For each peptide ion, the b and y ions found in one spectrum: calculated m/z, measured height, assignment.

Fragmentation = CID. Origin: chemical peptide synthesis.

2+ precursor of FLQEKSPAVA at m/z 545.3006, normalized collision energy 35
189.123 4 y2
261.160 9 b2
357.213 8 y4
389.218 7 b3
415.724 24 b7^2+
444.245 5 y5
451.243 11 b8^2+
471.766 2 y9^2+
500.777 100 b9^2+
518.261 6 b4
572.340 6 y6
646.356 7 b5
701.383 16 y7
733.388 10 b6
829.441 19 y8
830.441 7 b7
901.478 27 b8
1000.546 2 b9

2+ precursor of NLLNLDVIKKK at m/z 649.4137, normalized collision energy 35
228.134 22 b2
275.208 2 y2
341.218 74 b3
365.745 6 y6^2+
403.303 2 y3
455.261 4 b4
479.308 23 y8^2+
512.313 2 b9^2+
516.387 4 y4
535.850 79 y9^2+
568.345 5 b5
576.361 4 b10^2+
592.392 52 y10^2+
615.455 9 y5
683.372 3 b6
730.482 13 y6
782.441 5 b7
843.566 9 y7
957.609 100 y8
1070.693 42 y9
1151.715 13 b10

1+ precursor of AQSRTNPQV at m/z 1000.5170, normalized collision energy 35
287.135 1 b3
343.198 37 y3
443.236 46 b4
457.241 8 y4
544.284 21 b5
558.288 3 y5
658.327 100 b6
714.389 21 y6
755.379 9 b7
801.421 26 y7
883.438 74 b8

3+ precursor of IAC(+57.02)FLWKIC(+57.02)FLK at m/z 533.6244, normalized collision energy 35
185.128 6 b2
345.159 3 b3
404.741 2 y6^2+
407.265 1 y3
492.228 3 b4
497.781 4 y7^2+
516.789 4 b8^2+
554.323 4 y8^2+
567.296 3 y4
605.312 1 b5
627.857 10 y9^2+
680.380 3 y5
707.872 73 y10^2+
743.391 100 y11^2+
791.391 2 b6
808.475 1 y6
919.486 2 b7

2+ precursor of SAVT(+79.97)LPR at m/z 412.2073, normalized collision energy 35
159.076 21 b2
175.119 3 y1
258.145 16 b3
272.172 51 y2
283.639 1 y4^2+
333.173 100 y5^2+
368.691 15 y6^2+
385.256 57 y3
439.159 16 b4
552.243 10 b5
566.270 29 y4
649.296 1 b6
665.338 53 y5

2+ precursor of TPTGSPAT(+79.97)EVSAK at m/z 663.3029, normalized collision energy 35
199.108 9 b2
218.150 6 y2
300.155 7 b3
305.182 33 y3
357.177 10 b4
393.176 6 y7^2+
404.250 24 y4
441.702 21 y8^2+
444.209 37 b5
485.218 13 y9^2+
513.729 4 y10^2+
533.293 53 y5
541.262 5 b6
564.253 45 y11^2+
612.779 56 y12^2+
714.307 9 y6
785.344 17 y7
882.397 100 y8
922.355 4 b9
969.429 22 y9
1021.424 14 b10
1026.450 33 y10
1108.456 2 b11
1127.498 25 y11
1179.493 7 b12

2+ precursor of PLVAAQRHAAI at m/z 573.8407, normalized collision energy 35
211.144 9 b2
310.213 9 b3
381.250 5 b4
411.235 3 y4
419.238 2 y8^2+
437.256 18 b8^2+
452.287 5 b5
468.772 26 y9^2+
472.775 55 b9^2+
508.293 100 b10^2+
525.314 5 y10^2+
567.336 3 y5
695.395 10 y6
736.446 8 b7
766.432 16 y7
837.469 25 y8
873.505 7 b8
936.537 15 y9
944.542 4 b9
1015.580 2 b10

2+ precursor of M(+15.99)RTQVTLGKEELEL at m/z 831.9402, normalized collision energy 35
516.287 3 b9^2+
533.250 12 b4
565.819 6 y10^2+
580.808 15 b10^2+
629.848 6 y11^2+
632.318 65 b5
645.330 38 b11^2+
680.372 6 y12^2+
701.872 68 b12^2+
733.366 41 b6
758.422 12 y13^2+
760.409 12 y6
766.393 100 b13^2+
817.430 29 y7
846.450 88 b7
903.472 29 b8
930.514 12 y8
1031.567 50 b9
1130.630 3 y10
1160.609 18 b10
1289.652 9 b11
1359.737 3 y12
1402.736 6 b12

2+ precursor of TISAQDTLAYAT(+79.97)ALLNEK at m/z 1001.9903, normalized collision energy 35
373.208 12 b4
390.198 35 y3
501.267 8 b5
503.282 61 y4
551.763 5 y9^2+
587.281 5 y10^2+
616.294 61 b6
643.823 6 y11^2+
687.404 34 y6
694.347 2 y12^2+
717.341 10 b7
751.861 2 y13^2+
815.890 13 y14^2+
830.425 15 b8
851.408 11 y15^2+
868.418 35 y7
894.924 41 y16^2+
901.463 24 b9
939.455 57 y8
951.466 8 y17^2+
1064.526 7 b10
1102.518 90 y9
1135.563 5 b11
1173.555 100 y10
1286.639 24 y11
1316.577 4 b12
1387.687 20 y12
1500.698 11 b14
1502.714 20 y13
1613.782 11 b15
1630.772 5 y14
1701.809 1 y15
1727.825 3 b16
1788.842 3 y16
1856.868 2 b17